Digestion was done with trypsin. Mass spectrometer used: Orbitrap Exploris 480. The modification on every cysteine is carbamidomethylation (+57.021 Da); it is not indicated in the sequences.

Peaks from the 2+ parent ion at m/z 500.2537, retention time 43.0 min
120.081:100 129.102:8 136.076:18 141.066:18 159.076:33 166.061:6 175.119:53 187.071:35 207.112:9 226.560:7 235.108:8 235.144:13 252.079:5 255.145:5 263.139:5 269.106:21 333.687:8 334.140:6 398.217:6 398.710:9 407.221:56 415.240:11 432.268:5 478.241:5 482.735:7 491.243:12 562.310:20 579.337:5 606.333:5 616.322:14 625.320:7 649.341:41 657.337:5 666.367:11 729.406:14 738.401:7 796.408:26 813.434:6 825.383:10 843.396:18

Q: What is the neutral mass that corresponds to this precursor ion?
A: Evaluating 2 × (m/z − 1.00728) gives 998.493 Da.

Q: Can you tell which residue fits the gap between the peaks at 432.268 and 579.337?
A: Measured gap 147.069 versus residue mass 147.068: a match to phenylalanine (F).

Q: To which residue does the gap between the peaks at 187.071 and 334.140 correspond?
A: The spacing comes out at 147.069. That corresponds to phenylalanine (F), residue mass 147.068.

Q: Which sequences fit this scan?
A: GEFSFTRR
How sure: confident, 99%

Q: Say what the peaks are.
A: 120.081 = imm F | 159.076 = a2 | 175.119 = y1 | 187.071 = b2 | 207.112 = int FS-CO | 235.108 = int FS | 333.687 = y5²⁺ | 334.140 = b3 | 398.217 = y6-H2O²⁺ | 398.710 = y6-NH3²⁺ | 407.221 = y6²⁺ | 415.240 = y3-NH3 | 432.268 = y3 | 491.243 = precursor-H2O²⁺ | 562.310 = y4-NH3 | 579.337 = y4 | 649.341 = y5-NH3 | 666.367 = y5 | 796.408 = y6-NH3 | 813.434 = y6 | 825.383 = b7